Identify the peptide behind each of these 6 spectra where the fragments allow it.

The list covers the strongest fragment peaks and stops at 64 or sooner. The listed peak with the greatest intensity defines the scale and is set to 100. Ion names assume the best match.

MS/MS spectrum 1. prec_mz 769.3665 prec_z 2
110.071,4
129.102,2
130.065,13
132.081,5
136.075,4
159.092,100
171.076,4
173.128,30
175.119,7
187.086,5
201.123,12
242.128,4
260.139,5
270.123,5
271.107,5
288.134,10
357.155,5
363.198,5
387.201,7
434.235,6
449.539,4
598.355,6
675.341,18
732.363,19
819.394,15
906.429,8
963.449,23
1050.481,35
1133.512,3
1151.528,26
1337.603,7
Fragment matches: 175.119 is y1 | 363.198 is y3 | 434.235 is y4 | 675.341 is y7 | 732.363 is y8 | 819.394 is y9 | 906.429 is y10 | 963.449 is y11 | 1050.481 is y12 | 1151.528 is y13 | 1337.603 is y14 | 201.123 is b2 | 387.201 is b3 | 1133.512 is y13-H2O | 173.128 is a2 | 260.139 is internal WT-CO | 270.123 is internal WT-H2O | 288.134 is internal WT | 159.092 is imm(W)
Peptide candidates:
  SIWTSGSSGPGSASTR (99%)

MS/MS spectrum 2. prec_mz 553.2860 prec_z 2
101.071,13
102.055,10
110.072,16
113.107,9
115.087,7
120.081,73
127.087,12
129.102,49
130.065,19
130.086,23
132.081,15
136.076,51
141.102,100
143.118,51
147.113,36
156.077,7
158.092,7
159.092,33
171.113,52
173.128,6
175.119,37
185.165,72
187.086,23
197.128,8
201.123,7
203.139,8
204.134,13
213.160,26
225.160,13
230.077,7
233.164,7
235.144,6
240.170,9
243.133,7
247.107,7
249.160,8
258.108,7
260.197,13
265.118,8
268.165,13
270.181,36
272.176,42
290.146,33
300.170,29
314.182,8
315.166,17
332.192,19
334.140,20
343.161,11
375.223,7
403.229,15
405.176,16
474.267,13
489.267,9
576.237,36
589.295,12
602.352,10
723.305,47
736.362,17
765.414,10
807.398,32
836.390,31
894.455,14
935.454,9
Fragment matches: 175.119 is y1 | 290.146 is y2 | 405.176 is y3 | 576.237 is y5 | 723.305 is y6 | 836.390 is y7 | 935.454 is y8 | 171.113 is b2 | 270.181 is b3 | 158.092 is y1-NH3 | 143.118 is a2 | 120.081 is imm(F)
Peptide candidates:
  GLVLFGNDDR (99%)

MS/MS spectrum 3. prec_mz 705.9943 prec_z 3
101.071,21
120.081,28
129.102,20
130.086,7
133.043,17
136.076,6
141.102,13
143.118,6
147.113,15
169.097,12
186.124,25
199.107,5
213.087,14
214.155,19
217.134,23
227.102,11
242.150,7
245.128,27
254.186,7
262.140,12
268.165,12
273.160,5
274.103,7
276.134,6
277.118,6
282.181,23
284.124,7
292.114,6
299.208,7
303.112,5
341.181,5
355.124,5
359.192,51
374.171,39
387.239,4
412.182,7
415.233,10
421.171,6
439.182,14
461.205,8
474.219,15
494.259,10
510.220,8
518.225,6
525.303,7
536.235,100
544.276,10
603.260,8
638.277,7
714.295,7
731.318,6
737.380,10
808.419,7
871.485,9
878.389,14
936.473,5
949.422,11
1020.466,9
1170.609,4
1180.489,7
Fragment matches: 147.113 is y1 | 262.140 is y2 | 359.192 is y3 | 474.219 is y4 | 603.260 is y5 | 731.318 is y6 | 878.389 is y7 | 949.422 is y8 | 1020.466 is y9 | 1180.489 is y10 | 299.208 is b2 | 525.303 is b4 | 737.380 is b6 | 808.419 is b7 | 936.473 is b8 | 129.102 is y1-H2O | 130.086 is y1-NH3 | 341.181 is y3-H2O | 714.295 is y6-NH3 | 282.181 is b2-NH3 | 141.102 is b2-H2O(2+) | 143.118 is a1 | 284.124 is internal PDA | 303.112 is internal C(+57.02)AA | 412.182 is internal PDAQ | 439.182 is internal PEPD | 510.220 is internal PEPDA | 638.277 is internal PEPDAQ | 101.071 is imm(Q) | 120.081 is imm(F) | 133.043 is imm(C(cam))
Peptide candidates:
  (+57.02)-LKPEPDAQC(+57.02)AAFQEDPDK (60%)
  LK(+57.02)PEPDAQC(+57.02)AAFQEDPDK (15%)
The doubt is over which residue is modified.

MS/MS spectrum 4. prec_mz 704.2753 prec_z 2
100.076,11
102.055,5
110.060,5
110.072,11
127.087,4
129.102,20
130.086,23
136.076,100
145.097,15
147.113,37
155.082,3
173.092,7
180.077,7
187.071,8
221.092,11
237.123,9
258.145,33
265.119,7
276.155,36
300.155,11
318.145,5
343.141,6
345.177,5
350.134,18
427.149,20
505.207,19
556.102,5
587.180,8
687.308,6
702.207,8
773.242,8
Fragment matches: 147.113 is y1 | 276.155 is y2 | 427.149 is y3 | 587.180 is y4 | 702.207 is y5 | 773.242 is y6 | 173.092 is b2 | 129.102 is y1-H2O | 130.086 is y1-NH3 | 258.145 is y2-H2O | 155.082 is b2-H2O | 318.145 is b3-H2O | 145.097 is a2 | 187.071 is internal GE | 221.092 is internal YG | 237.123 is internal TY-CO | 265.119 is internal TY | 300.155 is internal GEL | 350.134 is internal YGE | 556.102 is internal DC(+57.02)C(+47.98)E | 102.055 is imm(E) | 136.076 is imm(Y)
Peptide candidates:
  ATYGELADC(+57.02)C(+47.98)EK (90%)

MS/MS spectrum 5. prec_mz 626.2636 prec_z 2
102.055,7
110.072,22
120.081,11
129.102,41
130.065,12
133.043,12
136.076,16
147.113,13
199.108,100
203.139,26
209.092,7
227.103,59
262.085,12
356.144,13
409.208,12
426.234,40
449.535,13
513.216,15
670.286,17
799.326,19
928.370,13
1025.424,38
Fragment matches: 147.113 is y1 | 409.208 is y3 | 670.286 is y5 | 799.326 is y6 | 928.370 is y7 | 1025.424 is y8 | 513.216 is y8(2+) | 227.103 is b2 | 129.102 is y1-H2O | 209.092 is b2-H2O | 199.108 is a2 | 262.085 is internal TC(+57.02) | 356.144 is internal EPE | 102.055 is imm(E) | 120.081 is imm(F) | 133.043 is imm(C(cam))
Peptide candidates:
  PEPEETC(+57.02)FDK (99%)

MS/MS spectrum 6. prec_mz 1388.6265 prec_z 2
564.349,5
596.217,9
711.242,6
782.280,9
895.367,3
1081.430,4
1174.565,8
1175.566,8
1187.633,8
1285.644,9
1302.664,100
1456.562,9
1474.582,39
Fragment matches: no ion series assigned
Peptide candidates: none found

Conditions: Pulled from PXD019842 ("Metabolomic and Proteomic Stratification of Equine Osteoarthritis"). The material is from Equus caballus. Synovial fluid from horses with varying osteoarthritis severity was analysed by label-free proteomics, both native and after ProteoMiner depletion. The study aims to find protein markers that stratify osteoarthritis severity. Proteolysis: trypsin. Measurements were performed with Q Exactive as the instrument.